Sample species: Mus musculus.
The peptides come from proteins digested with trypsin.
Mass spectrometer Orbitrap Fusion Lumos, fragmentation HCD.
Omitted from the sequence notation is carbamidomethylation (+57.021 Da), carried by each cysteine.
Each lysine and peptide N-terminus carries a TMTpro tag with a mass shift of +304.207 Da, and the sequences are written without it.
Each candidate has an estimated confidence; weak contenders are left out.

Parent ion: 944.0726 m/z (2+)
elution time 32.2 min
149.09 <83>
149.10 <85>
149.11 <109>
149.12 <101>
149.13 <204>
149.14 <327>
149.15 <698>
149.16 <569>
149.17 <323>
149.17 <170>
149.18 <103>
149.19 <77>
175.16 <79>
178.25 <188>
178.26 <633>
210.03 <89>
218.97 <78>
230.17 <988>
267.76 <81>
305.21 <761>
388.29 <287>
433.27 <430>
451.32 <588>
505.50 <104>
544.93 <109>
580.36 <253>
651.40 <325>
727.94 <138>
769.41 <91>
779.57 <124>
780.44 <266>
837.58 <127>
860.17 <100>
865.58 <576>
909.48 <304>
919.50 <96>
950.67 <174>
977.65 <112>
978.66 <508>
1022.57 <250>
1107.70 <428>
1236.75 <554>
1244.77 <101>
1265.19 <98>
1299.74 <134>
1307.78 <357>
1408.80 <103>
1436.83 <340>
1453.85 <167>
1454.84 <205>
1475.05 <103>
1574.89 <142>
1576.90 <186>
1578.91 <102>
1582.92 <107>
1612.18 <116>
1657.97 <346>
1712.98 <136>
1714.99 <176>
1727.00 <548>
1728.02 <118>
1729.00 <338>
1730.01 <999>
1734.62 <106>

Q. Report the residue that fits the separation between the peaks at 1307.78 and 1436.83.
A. The gap comes to 129.05. The residue that fits is glutamate (E), residue mass 129.04.

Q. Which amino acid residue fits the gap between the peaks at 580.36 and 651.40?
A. Difference 71.04, in line with alanine (A) (residue mass 71.04).

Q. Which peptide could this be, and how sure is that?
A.
* QKLEEAEK [confident]

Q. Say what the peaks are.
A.
- tag ion, 305.21
- b1, 433.27
- y1, 451.32
- y2, 580.36
- y3, 651.40
- y7 2+, 727.94
- y4, 780.44
- a2, 837.58
- b2, 865.58
- y5, 909.48
- a3, 950.67
- b3, 978.66
- y6, 1022.57
- b4, 1107.70
- b5, 1236.75
- b6, 1307.78
- b7, 1436.83